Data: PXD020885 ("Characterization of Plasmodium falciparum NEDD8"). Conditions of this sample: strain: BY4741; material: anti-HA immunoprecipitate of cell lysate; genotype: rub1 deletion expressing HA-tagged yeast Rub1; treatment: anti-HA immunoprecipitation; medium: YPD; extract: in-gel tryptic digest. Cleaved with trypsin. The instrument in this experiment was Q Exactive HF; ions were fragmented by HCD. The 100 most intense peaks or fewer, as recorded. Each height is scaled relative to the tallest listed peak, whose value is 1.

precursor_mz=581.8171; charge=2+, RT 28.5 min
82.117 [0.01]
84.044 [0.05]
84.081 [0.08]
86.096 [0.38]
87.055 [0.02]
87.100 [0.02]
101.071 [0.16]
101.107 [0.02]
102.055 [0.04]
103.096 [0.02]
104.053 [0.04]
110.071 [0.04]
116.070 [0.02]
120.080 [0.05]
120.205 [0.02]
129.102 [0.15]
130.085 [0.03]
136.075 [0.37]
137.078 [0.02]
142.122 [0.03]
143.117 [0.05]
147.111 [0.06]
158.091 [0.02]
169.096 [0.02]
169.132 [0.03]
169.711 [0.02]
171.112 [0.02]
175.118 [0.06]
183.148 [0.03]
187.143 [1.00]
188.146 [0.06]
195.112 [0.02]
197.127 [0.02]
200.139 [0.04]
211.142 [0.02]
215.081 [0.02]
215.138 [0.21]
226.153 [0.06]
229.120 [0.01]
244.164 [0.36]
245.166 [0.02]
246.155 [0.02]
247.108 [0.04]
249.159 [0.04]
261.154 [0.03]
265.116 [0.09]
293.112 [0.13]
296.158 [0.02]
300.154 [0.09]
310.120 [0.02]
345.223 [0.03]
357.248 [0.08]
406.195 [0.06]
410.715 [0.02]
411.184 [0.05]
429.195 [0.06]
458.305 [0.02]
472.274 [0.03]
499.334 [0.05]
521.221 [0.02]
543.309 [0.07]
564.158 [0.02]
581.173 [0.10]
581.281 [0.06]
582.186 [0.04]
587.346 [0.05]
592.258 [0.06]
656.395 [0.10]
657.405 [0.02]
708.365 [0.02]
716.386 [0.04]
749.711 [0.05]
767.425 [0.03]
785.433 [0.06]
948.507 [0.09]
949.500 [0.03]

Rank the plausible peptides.
1. TLYELADLPK	90%

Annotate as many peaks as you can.
imm. E-H2O at 84.044 | imm. K-NH3 at 84.081 | imm. L/I at 86.096 | imm. L/I M+1 at 87.100 | imm. K at 101.107 | imm. E at 102.055 | y1-H2O at 129.102 | y1-NH3 at 130.085 | imm. Y at 136.075 | imm. Y M+1 at 137.078 | y1 at 147.111 | internal-LP-CO at 183.148 | a2 at 187.143 | a2 M+1 at 188.146 | b2-H2O at 197.127 | internal-LP at 211.142 | b2 at 215.138 | y2-H2O at 226.153 | y2 at 244.164 | y2 M+1 at 245.166 | internal-YE-CO at 265.116 | internal-YE at 293.112 | internal-LAD at 300.154 | y3 at 357.248 | internal-LYE at 406.195 | internal-ELAD at 429.195 | y4 at 472.274 | y5 at 543.309 | y6 at 656.395 | y7-H2O at 767.425 | y7 at 785.433 | y8 at 948.507